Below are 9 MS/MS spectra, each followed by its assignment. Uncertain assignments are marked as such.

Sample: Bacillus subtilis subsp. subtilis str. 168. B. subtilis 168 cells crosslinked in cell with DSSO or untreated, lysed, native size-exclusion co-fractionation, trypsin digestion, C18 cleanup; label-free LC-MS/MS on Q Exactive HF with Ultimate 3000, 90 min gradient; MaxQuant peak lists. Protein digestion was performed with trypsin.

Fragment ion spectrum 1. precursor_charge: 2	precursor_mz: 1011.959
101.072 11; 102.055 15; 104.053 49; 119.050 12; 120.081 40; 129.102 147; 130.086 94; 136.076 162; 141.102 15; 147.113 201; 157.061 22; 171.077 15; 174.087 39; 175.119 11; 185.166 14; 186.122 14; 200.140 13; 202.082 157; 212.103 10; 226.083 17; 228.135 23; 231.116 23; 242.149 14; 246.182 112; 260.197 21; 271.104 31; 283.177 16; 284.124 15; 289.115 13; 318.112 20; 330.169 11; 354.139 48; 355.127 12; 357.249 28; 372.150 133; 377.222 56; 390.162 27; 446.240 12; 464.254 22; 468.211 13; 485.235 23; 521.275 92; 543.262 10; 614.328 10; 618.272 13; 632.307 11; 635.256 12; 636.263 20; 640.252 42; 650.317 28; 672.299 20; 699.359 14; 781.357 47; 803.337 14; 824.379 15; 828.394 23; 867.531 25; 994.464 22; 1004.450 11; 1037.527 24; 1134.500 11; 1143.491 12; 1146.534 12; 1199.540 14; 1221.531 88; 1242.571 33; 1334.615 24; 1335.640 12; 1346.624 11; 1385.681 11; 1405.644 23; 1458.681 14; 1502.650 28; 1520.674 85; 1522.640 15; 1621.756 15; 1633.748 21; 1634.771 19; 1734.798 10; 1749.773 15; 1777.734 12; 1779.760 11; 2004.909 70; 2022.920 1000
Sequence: unidentified

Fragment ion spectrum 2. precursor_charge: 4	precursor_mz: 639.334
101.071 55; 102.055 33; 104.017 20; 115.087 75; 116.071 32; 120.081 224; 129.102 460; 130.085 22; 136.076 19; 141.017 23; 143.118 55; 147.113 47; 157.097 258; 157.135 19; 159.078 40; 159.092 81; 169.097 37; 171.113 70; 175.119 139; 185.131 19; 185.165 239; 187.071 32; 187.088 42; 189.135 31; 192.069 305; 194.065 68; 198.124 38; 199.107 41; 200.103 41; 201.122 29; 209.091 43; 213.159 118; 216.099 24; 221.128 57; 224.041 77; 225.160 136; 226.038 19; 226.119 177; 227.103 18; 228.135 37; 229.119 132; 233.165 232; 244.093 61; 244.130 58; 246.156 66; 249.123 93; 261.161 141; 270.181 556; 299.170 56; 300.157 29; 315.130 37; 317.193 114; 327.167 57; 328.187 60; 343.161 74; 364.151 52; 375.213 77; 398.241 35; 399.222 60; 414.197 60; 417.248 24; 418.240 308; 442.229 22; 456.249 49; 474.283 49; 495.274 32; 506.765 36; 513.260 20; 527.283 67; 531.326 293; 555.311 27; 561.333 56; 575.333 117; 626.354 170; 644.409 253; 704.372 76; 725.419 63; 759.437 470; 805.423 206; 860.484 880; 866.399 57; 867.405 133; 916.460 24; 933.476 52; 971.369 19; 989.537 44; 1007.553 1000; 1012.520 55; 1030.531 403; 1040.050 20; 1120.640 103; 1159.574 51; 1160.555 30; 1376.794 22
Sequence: VLDGAVAVLDAQSGVEPQTETVWR[+14.0157]
Confidence: 0.80
Next best: anything else, 0.20
Interpreted peaks:
imm. Q	101.071
imm. E	102.055
imm. W	159.092
a2+	185.165
y1+	189.135
b2+	213.159
b3+	328.187
y2+	375.213
b5+	456.249
y3+	474.283
y8-H2O++	506.765
b6+	555.311
y4+	575.333
b7+	626.354
y5+	704.372
b8+	725.419
y6+	805.423
y7-NH3+	916.460
y7+	933.476
y8-H2O+	1012.520
y8+	1030.531
y9+	1159.574

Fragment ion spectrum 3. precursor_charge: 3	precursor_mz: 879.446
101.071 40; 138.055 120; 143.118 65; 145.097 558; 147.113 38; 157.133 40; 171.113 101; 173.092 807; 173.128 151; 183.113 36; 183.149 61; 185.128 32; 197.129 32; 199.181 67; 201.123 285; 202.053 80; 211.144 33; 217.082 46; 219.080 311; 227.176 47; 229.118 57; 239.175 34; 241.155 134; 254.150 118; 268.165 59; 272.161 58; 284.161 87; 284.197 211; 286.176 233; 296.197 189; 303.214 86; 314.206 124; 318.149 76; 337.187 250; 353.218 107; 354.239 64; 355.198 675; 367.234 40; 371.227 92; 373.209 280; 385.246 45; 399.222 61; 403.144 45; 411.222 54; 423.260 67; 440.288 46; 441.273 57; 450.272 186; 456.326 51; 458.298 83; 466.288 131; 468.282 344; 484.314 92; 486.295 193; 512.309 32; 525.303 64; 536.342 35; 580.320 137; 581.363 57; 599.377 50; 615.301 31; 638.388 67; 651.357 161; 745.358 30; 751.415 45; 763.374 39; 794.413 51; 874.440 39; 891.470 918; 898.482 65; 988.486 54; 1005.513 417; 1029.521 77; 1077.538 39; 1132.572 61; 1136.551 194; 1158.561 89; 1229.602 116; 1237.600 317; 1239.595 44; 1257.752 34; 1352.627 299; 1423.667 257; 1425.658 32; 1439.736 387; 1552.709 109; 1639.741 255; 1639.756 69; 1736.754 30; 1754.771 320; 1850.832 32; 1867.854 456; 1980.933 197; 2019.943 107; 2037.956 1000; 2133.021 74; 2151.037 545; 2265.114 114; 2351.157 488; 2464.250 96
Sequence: TAISLLGLLDSEADTMNPE[+14.0157]ANYRK
Confidence: 0.90
Formula: C113H186N30O40S; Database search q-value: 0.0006
Interpreted peaks:
LG-CO internal	143.118
a2+	145.097
y1+	147.113
AI-CO internal	157.133
LG internal	171.113
b2+	173.092
IS-CO internal	173.128
IS-H2O internal	183.113
AI internal	185.128
LL-CO internal	199.181
IS internal	201.123
SE internal	217.082
LL internal	227.176
LD internal	229.118
AIS-H2O internal	254.150
b3-H2O+	268.165
AIS internal	272.161
LLG internal	284.197
b3+	286.176
ISL-H2O internal	296.197
y2+	303.214
ISL internal	314.206
b4-H2O+	355.198
SLLG internal	371.227
b4+	373.209
AISL internal	385.246
GLLD internal	399.222
DSEA internal	403.144
a5+	458.298
b5-H2O+	468.282
b5+	486.295
y4+	580.320
b6-H2O+	581.363
b6+	599.377
b7-H2O+	638.388
y5+	651.357
y6+	794.413
y7-NH3+	874.440
y7+	891.470
y8-NH3+	988.486
y8+	1005.513
y20++	1132.572
y9+	1136.551
y10+	1237.600
y11+	1352.627
y12+	1423.667
y13+	1552.709
y14+	1639.741
y15-H2O+	1736.754
y15+	1754.771
y16-NH3+	1850.832
y16+	1867.854
y17+	1980.933
y18-H2O+	2019.943
y18+	2037.956
y19-H2O+	2133.021
y19+	2151.037
y21+	2351.157
y22+	2464.250

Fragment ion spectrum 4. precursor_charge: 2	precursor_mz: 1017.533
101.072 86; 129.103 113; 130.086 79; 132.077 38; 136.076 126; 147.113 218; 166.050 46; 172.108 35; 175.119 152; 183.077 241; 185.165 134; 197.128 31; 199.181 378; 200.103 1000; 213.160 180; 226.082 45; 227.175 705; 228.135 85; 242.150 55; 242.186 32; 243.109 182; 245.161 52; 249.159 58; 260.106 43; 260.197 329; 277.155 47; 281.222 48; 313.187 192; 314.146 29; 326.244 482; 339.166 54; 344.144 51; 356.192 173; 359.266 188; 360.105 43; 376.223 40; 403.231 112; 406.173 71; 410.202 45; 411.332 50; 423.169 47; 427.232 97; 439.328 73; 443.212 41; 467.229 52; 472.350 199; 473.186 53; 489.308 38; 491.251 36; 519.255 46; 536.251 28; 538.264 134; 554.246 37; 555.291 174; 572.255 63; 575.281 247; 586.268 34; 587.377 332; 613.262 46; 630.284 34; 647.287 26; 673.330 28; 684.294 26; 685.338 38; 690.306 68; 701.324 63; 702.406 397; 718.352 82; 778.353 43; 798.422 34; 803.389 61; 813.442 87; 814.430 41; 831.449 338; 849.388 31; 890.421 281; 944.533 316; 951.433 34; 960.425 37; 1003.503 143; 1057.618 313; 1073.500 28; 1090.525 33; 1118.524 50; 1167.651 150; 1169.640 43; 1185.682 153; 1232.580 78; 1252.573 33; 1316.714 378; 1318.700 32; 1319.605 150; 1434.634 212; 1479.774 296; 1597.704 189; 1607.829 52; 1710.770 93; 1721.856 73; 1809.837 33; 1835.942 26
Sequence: AQLNQYMQLIEN[+0.9840]DIVLK
Confidence: 0.99
Formula: C90H148N22O29S; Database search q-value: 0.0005
Interpreted peaks:
imm. Q	101.072
y1-H2O+	129.103
y1-NH3+	130.086
imm. Y	136.076
y1+	147.113
a2+	172.108
b2-NH3+	183.077
IV-CO internal	185.165
LI-CO internal	199.181
b2+	200.103
IV internal	213.160
LI internal	227.175
LN internal	228.135
QL internal	242.150
y2-H2O+	242.186
NQ internal	243.109
MQ internal	260.106
y2+	260.197
b3+	313.187
IVL internal	326.244
N[+0.9840]DI internal	344.144
QLN internal	356.192
y3+	359.266
EN[+0.9840]D internal	360.105
NQY internal	406.173
b4-NH3+	410.202
QYM internal	423.169
b4+	427.232
N[+0.9840]DIV internal	443.212
y4+	472.350
IEN[+0.9840]D internal	473.186
LNQY internal	519.255
YMQL internal	536.251
b5-NH3+	538.264
b5+	555.291
y5+	587.377
b6-NH3+	701.324
y6+	702.406
b6+	718.352
y7-H2O+	813.442
y7-NH3+	814.430
y7+	831.449
b7+	849.388
y8+	944.533
b8-NH3+	960.425
y9+	1057.618
b9-NH3+	1073.500
b9+	1090.525
y10-H2O+	1167.651
y10+	1185.682
y11+	1316.714
y12+	1479.774
y13+	1607.829
y14+	1721.856

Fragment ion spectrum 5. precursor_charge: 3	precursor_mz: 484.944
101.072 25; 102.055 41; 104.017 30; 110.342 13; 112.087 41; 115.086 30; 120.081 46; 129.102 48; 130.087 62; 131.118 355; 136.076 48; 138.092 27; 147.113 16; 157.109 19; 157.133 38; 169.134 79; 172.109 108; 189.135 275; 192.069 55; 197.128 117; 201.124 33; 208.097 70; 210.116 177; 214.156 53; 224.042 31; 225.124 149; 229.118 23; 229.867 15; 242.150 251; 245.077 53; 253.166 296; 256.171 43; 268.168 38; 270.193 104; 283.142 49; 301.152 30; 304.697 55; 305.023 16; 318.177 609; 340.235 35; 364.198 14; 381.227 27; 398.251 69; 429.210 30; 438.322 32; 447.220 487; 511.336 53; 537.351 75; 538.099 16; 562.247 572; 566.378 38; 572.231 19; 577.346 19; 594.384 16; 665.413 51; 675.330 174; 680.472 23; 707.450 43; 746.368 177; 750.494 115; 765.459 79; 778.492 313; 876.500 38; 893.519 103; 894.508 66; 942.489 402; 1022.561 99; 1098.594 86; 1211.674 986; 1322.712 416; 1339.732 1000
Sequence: IQLRPVAIDEER[+14.0157]
Confidence: 0.85
Next best: anything else, 0.15
Formula: C63H109N19O20; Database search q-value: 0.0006
Interpreted peaks:
imm. Q	101.072
imm. E	102.055
imm. R-NH3	112.087
PV-CO internal	169.134
y1-NH3+	172.109
y1+	189.135
PV internal	197.128
ID-CO internal	201.124
a2+	214.156
b2-NH3+	225.124
ID internal	229.118
b2+	242.150
DE internal	245.077
b4++	256.171
PVA internal	268.168
LR internal	270.193
y2-NH3+	301.152
b5++	304.697
y2+	318.177
QLR internal	398.251
y3-H2O+	429.210
y3+	447.220
b4+	511.336
y4+	562.247
y5+	675.330
b6+	707.450
y6+	746.368
a7+	750.494
b7+	778.492
y8+	942.489
y9+	1098.594
y10+	1211.674
y11-NH3+	1322.712
y11+	1339.732

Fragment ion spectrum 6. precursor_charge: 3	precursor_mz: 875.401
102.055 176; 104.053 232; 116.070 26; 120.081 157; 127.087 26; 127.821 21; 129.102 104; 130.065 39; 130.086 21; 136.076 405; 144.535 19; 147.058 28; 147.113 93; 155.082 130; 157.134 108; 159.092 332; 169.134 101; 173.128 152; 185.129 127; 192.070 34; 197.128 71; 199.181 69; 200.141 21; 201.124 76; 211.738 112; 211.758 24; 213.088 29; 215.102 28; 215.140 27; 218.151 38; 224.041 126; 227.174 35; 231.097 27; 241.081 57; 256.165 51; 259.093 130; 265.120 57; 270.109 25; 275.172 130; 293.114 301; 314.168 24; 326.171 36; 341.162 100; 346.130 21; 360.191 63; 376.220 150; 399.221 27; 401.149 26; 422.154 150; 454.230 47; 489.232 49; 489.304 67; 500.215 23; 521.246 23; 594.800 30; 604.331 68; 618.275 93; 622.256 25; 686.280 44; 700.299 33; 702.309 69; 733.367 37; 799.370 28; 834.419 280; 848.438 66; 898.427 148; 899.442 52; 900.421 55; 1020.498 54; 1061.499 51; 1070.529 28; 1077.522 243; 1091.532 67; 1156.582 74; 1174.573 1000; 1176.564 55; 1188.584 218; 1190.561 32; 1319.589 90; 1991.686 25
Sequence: ALAE[+14.0157]C[+71.0371]EPVYEEMPGWTEDITGAK
Confidence: 0.35
Next best: ALAEC[+71.0371]E[+14.0157]PVYEEMPGWTEDITGAK, 0.05; anything else, 0.60
Interpreted peaks for the first candidate:
imm. E	102.055
imm. M	104.053
PG-CO internal	127.087
y1-H2O+	129.102
y1-NH3+	130.086
imm. Y	136.076
y1+	147.113
PG internal	155.082
a2+	157.134
imm. W	159.092
PV-CO internal	169.134
b2+	185.129
PV internal	197.128
y2-H2O+	200.141
y2-NH3+	201.124
TE-H2O internal	213.088
AE[+14.0157] internal	215.102
IT internal	215.140
y2+	218.151
TE internal	231.097
EE-H2O internal	241.081
b3+	256.165
EE internal	259.093
YE-CO internal	265.120
y3+	275.172
YE internal	293.114
EPV internal	326.171
PGW internal	341.162
PVY internal	360.191
y4+	376.220
b4+	399.221
C[+71.0371]EP internal	401.149
YEE internal	422.154
EPVY internal	489.232
y5+	489.304
C[+71.0371]EPV internal	500.215
y6+	604.331
PVYEE internal	618.275
PGWTED internal	686.280
b6+	702.309
y7+	733.367
b7+	799.370
y8+	834.419
b8+	898.427
y9+	1020.498
b9+	1061.499
y10+	1077.522
y11+	1174.573
b11+	1319.589

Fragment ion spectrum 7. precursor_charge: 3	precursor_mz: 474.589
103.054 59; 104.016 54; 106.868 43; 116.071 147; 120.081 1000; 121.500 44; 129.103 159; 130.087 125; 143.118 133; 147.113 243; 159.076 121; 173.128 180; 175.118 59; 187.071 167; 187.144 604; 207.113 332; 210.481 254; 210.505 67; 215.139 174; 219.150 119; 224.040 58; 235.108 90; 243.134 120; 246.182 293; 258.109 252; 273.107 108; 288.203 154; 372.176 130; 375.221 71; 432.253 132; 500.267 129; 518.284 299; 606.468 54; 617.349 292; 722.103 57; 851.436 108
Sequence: TLGEAVSFVE[+14.0157]EVK
Confidence: 0.80
Next best: TLGEAVSFVEE[+14.0157]VK, 0.10
Interpreted peaks for the first candidate:
imm. F	120.081
y1-H2O+	129.103
y1-NH3+	130.087
y1+	147.113
GE-CO internal	159.076
GE internal	187.071
a2+	187.144
SF-CO internal	207.113
b2+	215.139
SF internal	235.108
VE[+14.0157] internal	243.134
y2+	246.182
GEA internal	258.109
E[+14.0157]E internal	273.107
VE[+14.0157]E internal	372.176
y3+	375.221
y4-H2O+	500.267
y4+	518.284
y5+	617.349
y7+	851.436

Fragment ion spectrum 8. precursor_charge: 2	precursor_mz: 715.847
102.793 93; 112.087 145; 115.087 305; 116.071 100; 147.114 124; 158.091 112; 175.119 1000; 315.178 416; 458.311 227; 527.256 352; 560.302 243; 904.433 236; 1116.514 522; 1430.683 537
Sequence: GTRPDTNEE[+14.0157]IER
Confidence: 0.20
Next best: GTRPDTNEEIE[+14.0157]R, 0.20; anything else, 0.60
Interpreted peaks for the first candidate:
imm. R-NH3	112.087
y1-NH3+	158.091
y1+	175.119
b3+	315.178
b5+	527.256
y4+	560.302
y7+	904.433
y9+	1116.514
precursor+	1430.683

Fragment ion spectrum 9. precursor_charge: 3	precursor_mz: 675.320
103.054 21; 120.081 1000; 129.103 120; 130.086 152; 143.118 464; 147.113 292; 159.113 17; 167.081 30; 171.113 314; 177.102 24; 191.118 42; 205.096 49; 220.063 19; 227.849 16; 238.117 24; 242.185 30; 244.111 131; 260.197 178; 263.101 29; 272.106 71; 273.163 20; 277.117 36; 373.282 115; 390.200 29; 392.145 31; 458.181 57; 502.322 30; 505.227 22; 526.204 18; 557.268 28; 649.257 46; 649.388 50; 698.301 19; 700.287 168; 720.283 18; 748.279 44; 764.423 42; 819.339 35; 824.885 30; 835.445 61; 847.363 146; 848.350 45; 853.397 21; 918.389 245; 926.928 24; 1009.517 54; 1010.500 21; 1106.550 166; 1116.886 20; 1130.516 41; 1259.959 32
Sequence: VAFGSVDFAPC[+71.0371]ADFELLK, carrying an aluminium ion in place of three protons (+23.958 Da) at an undetermined site
Confidence: 0.40
Next best: anything else, 0.60
Interpreted peaks:
imm. F	120.081
y1-H2O+	129.103
y1-NH3+	130.086
a2+	143.118
y1+	147.113
b2+	171.113
FG-CO internal	177.102
FG internal	205.096
y2-H2O+	242.185
PC[+71.0371]-CO internal	244.111
y2+	260.197
DF internal	263.101
PC[+71.0371] internal	272.106
FE internal	277.117
y3+	373.282
FEL internal	390.200
DFE internal	392.145
y4+	502.322
DFEL internal	505.227
y5+	649.388
b7+	700.287
y6+	764.423
y7+	835.445
b8+	847.363
b9+	918.389
y8+	1009.517
y9+	1106.550